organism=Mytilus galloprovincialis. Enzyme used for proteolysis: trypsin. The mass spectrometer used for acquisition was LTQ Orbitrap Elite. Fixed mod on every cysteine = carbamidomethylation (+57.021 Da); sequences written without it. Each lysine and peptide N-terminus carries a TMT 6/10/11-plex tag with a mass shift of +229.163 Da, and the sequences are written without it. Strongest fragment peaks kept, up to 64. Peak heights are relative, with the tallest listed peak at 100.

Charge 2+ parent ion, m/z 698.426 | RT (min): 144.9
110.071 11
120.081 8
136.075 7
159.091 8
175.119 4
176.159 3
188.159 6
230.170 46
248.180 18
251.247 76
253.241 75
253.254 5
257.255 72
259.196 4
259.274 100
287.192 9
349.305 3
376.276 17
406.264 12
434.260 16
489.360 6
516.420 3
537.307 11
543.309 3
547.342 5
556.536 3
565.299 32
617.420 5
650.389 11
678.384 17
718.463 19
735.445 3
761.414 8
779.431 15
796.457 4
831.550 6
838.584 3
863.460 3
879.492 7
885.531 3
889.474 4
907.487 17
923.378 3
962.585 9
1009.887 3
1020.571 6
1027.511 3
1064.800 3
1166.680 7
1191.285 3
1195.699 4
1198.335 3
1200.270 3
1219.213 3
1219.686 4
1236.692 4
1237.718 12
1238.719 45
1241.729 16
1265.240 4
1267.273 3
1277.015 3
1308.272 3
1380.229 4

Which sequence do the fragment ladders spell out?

Given a precursor m/z of 698.426 and a charge of 2+, the neutral mass equals 1394.837 Da.

Here is the y series, read from the C-terminus and starting from water plus a proton (19.018):
y1 376.276: +357.258 = K(+229.16)
y2 489.360: +113.084 = L/I
y3 617.420: +128.060 = Q
y4 718.463: +101.043 = T
y5 831.550: +113.087 = L/I
y6 962.585: +131.035 = M
Step from the last y ion to MH+: 433.26 = a gap that fits F + G, after taking off the terminal +229.16 (order open)

b ladder as read from the N-terminus, with a proton (1.007) as the base:
b1 287.192: +286.185 = G with the terminal +229.16
b2 434.260: +147.068 = F
b3 565.299: +131.039 = M
b4 678.384: +113.085 = L/I
b5 779.431: +101.047 = T
b6 907.487: +128.056 = Q
b7 1020.571: +113.084 = L/I
Remaining mass between the last b ion and MH+ - H2O: 357.26 = K(+229.16)

GFMITQLK, calculated mass 1394.836 Da, is the peptide that was matched. Caveat: nothing in these steps tells L from I.

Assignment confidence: very high
Assigned peaks: 376.276: y1, 489.360: y2, 617.420: y3, 718.463: y4, 831.550: y5, 962.585: y6, 287.192: b1, 434.260: b2, 565.299: b3, 678.384: b4, 779.431: b5, 907.487: b6, 1020.571: b7, 761.414: b5-H2O, 889.474: b6-H2O, 259.196: a1, 406.264: a2, 537.307: a3, 650.389: a4, 879.492: a6, 120.081: immonium F, 230.170: cleaved tag